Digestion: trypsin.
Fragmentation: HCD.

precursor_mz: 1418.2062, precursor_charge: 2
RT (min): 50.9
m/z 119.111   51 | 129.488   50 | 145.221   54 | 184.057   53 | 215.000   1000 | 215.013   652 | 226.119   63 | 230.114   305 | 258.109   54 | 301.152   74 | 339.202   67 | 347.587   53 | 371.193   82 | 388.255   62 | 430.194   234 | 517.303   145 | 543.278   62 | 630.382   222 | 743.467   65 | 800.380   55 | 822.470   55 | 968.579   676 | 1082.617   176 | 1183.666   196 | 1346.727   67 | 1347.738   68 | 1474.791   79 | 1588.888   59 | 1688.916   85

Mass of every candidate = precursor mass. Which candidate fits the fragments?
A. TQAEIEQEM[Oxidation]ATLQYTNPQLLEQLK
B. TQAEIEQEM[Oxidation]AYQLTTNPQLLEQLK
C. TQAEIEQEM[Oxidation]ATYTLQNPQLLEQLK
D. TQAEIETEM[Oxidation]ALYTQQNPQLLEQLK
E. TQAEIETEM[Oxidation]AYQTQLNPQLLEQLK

The answer is A. The matched b and y ions number 15 for A, 13 for B, 12 for C, 10 for D and 10 for E.

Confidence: 0.99
Fragment matches: 226.119 = int. PQ; 230.114 = b2; 258.109 = int. EQ; 301.152 = b3; 339.202 = int. PQL; 371.193 = int. IEQ; 388.255 = y3; 430.194 = b4; 517.303 = y4; 543.278 = b5; 630.382 = y5; 743.467 = y6; 800.380 = b7; 968.579 = y8; 1082.617 = y9; 1183.666 = y10; 1346.727 = y11; 1347.738 = y11 13C; 1474.791 = y12; 1688.916 = y14